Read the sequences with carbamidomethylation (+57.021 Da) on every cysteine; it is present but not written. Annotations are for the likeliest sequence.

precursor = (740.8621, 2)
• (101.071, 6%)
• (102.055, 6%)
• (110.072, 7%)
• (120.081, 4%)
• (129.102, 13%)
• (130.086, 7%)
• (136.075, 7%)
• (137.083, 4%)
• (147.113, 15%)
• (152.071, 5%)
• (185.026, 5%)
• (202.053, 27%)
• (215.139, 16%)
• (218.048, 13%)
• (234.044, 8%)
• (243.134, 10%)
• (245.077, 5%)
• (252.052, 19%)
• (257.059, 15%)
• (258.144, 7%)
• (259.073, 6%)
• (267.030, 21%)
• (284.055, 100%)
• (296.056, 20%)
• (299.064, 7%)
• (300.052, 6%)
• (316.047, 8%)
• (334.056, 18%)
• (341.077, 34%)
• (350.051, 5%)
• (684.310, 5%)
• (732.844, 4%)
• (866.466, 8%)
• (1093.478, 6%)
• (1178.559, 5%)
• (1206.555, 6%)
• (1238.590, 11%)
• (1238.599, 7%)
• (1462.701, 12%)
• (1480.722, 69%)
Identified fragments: y1 at 147.113, y11 at 1238.599, b2 at 243.134, b10 at 1093.478, b11 at 1206.555, y1-H2O at 129.102, y1-NH3 at 130.086, y2-NH3 at 258.144, a2 at 215.139, a11 at 1178.559, p at 1480.722, Imm-Q at 101.071, Imm-E at 102.055
Sequence: IEDEQSLGAQLQK with a sodium ion in place of a proton (+21.982 Da); the site is not settled [low, 40%]
Measured neutral mass: 1479.710 Da

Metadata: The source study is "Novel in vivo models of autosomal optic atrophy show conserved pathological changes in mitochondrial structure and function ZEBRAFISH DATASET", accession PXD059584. Organism(s): Danio rerio. Recorded for this sample: material: larval heads. Proteins were proteolysed with trypsin. MS/MS acquired on Q Exactive. Fragment m/z values are singly charged equivalents where a charge could be assigned, and as recorded otherwise.